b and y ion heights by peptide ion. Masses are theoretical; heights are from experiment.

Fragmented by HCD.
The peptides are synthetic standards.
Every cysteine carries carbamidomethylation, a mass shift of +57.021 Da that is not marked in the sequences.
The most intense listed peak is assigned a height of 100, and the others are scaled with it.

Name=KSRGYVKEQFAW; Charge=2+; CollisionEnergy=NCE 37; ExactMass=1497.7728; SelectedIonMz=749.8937
mz 205.097 intens 100 (y1); mz 276.134 intens 36 (y2); mz 372.235 intens 19 (b3); mz 410.245 intens 24 (b7^2); mz 474.767 intens 24 (b8^2);
mz 538.796 intens 16 (b9^2); mz 592.320 intens 35 (b5); mz 612.330 intens 46 (b10^2); mz 647.849 intens 23 (b11^2); mz 691.389 intens 90 (b6);
mz 819.484 intens 70 (b7); mz 948.526 intens 58 (b8); mz 1076.585 intens 40 (b9)

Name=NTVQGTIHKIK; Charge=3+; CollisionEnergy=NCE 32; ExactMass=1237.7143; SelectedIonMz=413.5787
mz 147.113 intens 100 (y1); mz 216.098 intens 37 (b2); mz 260.197 intens 42 (y2); mz 263.179 intens 26 (y4^2); mz 319.721 intens 15 (y5^2);
mz 388.292 intens 40 (y3); mz 398.756 intens 43 (y7^2); mz 462.785 intens 28 (y8^2); mz 512.319 intens 23 (y9^2); mz 525.351 intens 56 (y4);
mz 638.435 intens 21 (y5); mz 796.504 intens 68 (y7); mz 924.562 intens 20 (y8)

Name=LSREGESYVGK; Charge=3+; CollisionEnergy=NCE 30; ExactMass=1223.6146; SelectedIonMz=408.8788
mz 147.113 intens 18 (y1); mz 152.105 intens 2 (y3^2); mz 201.123 intens 3 (b2); mz 204.134 intens 44 (y2); mz 303.203 intens 21 (y3);
mz 466.266 intens 9 (y4); mz 512.757 intens 7 (y9^2); mz 543.289 intens 3 (b5); mz 553.298 intens 14 (y5); mz 556.273 intens 100 (y10^2);
mz 672.331 intens 11 (b6); mz 759.363 intens 8 (b7)

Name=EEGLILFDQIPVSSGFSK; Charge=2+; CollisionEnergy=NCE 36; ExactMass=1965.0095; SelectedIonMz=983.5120
mz 147.113 intens 3 (y1); mz 234.145 intens 13 (y2); mz 259.092 intens 9 (b2); mz 316.114 intens 37 (b3); mz 381.213 intens 7 (y3);
mz 429.198 intens 21 (b4); mz 438.235 intens 13 (y4); mz 525.267 intens 19 (y5); mz 542.282 intens 8 (b5); mz 612.299 intens 38 (y6);
mz 655.366 intens 2 (b6); mz 711.367 intens 4 (y7); mz 808.420 intens 100 (y8); mz 921.504 intens 8 (y9); mz 1045.520 intens 1 (b9);
mz 1049.563 intens 3 (y10); mz 1164.589 intens 6 (y11); mz 1311.658 intens 6 (y12); mz 1424.742 intens 4 (y13); mz 1537.826 intens 1 (y14)

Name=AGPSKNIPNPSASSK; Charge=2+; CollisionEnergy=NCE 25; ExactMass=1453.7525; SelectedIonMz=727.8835
mz 147.113 intens 4 (y1); mz 234.145 intens 5 (y2); mz 313.151 intens 7 (b4); mz 321.177 intens 16 (y3); mz 392.214 intens 7 (y4);
mz 441.246 intens 16 (b5); mz 555.289 intens 5 (b6); mz 571.812 intens 7 (y11^2); mz 576.299 intens 27 (y6); mz 663.854 intens 51 (y13^2);
mz 668.373 intens 68 (b7); mz 692.365 intens 17 (y14^2); mz 787.394 intens 100 (y8); mz 879.468 intens 24 (b9); mz 900.479 intens 17 (y9);
mz 1014.521 intens 57 (y10); mz 1142.616 intens 4 (y11)